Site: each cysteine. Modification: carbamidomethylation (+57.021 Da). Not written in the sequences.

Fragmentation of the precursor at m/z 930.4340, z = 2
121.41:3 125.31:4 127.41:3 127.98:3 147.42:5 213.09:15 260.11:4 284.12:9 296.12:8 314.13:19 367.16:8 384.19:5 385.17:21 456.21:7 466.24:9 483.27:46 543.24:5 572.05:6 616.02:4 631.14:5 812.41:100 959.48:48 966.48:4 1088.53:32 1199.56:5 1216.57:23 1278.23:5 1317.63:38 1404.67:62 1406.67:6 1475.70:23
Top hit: APDTASTQEFPTMPGGPR (very high, 99%)
Calculated mass: 1858.8520 Da
Precursor mass error: +0.8 ppm
Explained intensity: 89%
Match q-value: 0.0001
Observed mass: 1858.853 Da
Residues whose order the peaks leave open: A1-D3, P11-M13, P14-R18
Peak annotations: 483.27 is y(5); 812.41 is y(8) +PTM; 959.48 is y(9) +F; 1088.53 is y(10) +E; 1216.57 is y(11) +Q; 1317.63 is y(12) +T; 1404.67 is y(13) +S; 1475.70 is y(14) +A; 284.12 is b(3) +APD; 385.17 is b(4) +T; 456.21 is b(5) +A; 543.24 is b(6) +S; 466.24 is y(5)-17; 1199.56 is y(11)-17; 367.16 is b(4)-18; 213.09 is internal PD; 296.12 is internal PDT-18; 314.13 is internal PDT

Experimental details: The study covers Spodoptera frugiperda and Trichoplusia ni. Digest: trypsin. Where isotope peaks gave a fragment's charge, it was converted to its singly charged m/z.